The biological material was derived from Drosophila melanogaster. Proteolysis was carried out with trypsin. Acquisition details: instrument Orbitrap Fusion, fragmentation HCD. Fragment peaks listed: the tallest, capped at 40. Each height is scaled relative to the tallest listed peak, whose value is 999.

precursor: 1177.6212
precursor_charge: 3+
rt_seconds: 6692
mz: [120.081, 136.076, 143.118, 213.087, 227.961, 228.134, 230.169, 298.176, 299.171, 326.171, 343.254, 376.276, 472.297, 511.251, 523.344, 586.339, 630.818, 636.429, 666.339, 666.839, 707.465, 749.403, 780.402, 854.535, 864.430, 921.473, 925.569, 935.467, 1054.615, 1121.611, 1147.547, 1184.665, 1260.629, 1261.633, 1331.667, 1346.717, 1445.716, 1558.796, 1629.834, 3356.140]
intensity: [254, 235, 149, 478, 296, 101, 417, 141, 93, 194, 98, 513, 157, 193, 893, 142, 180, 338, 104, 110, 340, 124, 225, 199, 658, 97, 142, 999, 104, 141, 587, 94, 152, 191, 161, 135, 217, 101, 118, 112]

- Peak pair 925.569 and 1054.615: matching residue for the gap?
  The distance between the peaks is 129.046, which fits the residue mass of glutamate (E), 129.043.

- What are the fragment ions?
  120.081 is imm F; 136.076 is imm Y; 213.087 is internal PD; 228.134 is internal NI; 230.169 is cleaved tag; 299.171 is internal IAN; 326.171 is internal PDI; 343.254 is b1; 376.276 is y1; 472.297 is b2; 511.251 is internal PDIAN; 523.344 is y2; 586.339 is b3; 636.429 is y3; 707.465 is y4; 749.403 is b4; 854.535 is y5; 864.430 is b5; 925.569 is y6; 935.467 is b6; 1054.615 is y7; 1147.547 is b8; 1260.629 is b9; 1261.633 is b9 isotope; 1331.667 is b10; 1346.717 is y9; 1445.716 is b11; 1558.796 is b12; 1629.834 is b13

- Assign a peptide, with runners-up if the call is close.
  1) [+229.1629]-LENYDAPDIANIAISNQLYEEAFAIFK[+229.1629]	99%

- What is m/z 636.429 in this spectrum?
  Peak m/z 636.429 -> y3: the last 3 residues (IFK), charge 1+.